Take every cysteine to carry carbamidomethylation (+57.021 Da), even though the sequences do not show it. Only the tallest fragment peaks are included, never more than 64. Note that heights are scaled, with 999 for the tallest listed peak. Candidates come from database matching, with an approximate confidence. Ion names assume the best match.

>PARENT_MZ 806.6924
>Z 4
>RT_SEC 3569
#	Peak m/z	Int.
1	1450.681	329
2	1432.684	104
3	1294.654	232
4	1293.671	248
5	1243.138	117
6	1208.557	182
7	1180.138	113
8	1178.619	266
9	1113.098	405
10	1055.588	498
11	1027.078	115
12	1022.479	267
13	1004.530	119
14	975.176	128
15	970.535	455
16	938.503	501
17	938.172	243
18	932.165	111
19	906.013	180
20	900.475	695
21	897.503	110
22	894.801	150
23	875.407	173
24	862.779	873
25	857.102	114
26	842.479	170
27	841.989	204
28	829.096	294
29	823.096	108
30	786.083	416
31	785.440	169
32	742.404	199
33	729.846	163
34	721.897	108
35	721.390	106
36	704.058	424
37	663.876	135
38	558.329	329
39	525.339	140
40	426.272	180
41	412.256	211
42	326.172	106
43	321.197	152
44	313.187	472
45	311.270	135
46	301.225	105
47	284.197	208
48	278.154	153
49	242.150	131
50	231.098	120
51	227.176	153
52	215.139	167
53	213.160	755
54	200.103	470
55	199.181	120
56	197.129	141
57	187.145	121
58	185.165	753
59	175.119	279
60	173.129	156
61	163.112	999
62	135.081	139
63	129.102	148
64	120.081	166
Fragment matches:
ion	m/z
y(1) +R	175.119
y(8)	900.475
y(12)++	663.876
y(13)++ +D	721.390
y(14)++ +K	785.440
y(15)++ +L	841.989
y(16)++ +Q	906.013
y(17)++ +E	970.535
y(18)++ +I	1027.078
y(19)++ +G	1055.588
y(19)+++	704.058
y(20)++ +D	1113.098
y(20)+++	742.404
y(21)++ +M	1178.619
y(21)+++	786.083
y(22)++ +E	1243.138
y(22)+++	829.096
y(23)++ +T	1293.671
y(23)+++	862.779
y(25)+++ +LL	938.172
y(27)+++ +AQ	1004.530
b(2) +VL	213.160
b(3) +A	284.197
b(4) +Q	412.256
b(5) +L	525.339
y(16)-NH3++	897.503
a(2)	185.165
internal LT-CO	187.145
internal LT-H2O	197.129
internal LL-CO	199.181
internal AQ	200.103
internal LT	215.139
internal LL	227.176
internal TE	231.098
internal QL	242.150
internal LAQ	313.187
internal LAQL	426.272
y(13)++ M+1	721.897
y(25)+++ M+1	938.503
Candidate: VLAQLLTEMDGIEQLKDVTILAATNRPDR (prob. 99%)
Modified residues: none
Chemical formula: C139H239N39O46S
Calculated monoisotopic mass: 3222.7282 Da
Share of listed intensity explained: 70%
Bonds covered: 18 of 28
Taxon: Homo sapiens
Order not shown by the fragments: V1-L2, V18-L21, A22-D28

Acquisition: The specimen is from Homo sapiens. enzyme=trypsin. The technique used to fragment the peptides was HCD.